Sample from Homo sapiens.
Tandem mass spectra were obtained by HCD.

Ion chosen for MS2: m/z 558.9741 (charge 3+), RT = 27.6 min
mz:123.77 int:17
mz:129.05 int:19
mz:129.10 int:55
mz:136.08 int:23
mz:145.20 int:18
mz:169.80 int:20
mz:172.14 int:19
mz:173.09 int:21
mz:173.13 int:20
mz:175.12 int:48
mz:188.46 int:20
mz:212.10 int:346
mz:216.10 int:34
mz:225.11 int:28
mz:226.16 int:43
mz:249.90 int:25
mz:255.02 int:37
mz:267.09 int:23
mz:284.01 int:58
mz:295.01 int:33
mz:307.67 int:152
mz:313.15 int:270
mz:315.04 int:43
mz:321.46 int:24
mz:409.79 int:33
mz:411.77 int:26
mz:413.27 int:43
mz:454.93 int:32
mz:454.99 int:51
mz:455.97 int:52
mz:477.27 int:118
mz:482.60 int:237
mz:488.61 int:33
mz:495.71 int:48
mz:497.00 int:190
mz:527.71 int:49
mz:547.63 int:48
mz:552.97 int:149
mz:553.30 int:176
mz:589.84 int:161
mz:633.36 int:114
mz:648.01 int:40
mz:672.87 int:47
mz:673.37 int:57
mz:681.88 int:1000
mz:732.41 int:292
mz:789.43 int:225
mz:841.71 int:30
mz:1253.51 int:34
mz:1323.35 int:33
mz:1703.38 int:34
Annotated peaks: 175.12: y1, 212.10: b2, 216.10: int. NT, 226.16: int. PK, 307.67: y5++, 313.15: b3, 477.27: y8++, 488.61: y13+++, 552.97: p-H2O+++, 553.30: p-NH3+++, 589.84: y10++, 633.36: y11++, 672.87: y12-H2O++, 673.37: y12-NH3++, 681.88: y12++, 732.41: y13++, 789.43: y14++
Assignment: PNTPSPKPLEGRPER [very strong]
Error: +9.3 ppm | Intensity explained: 69% | Backbone bonds with an ion: 8 of 14 | Organism: Homo sapiens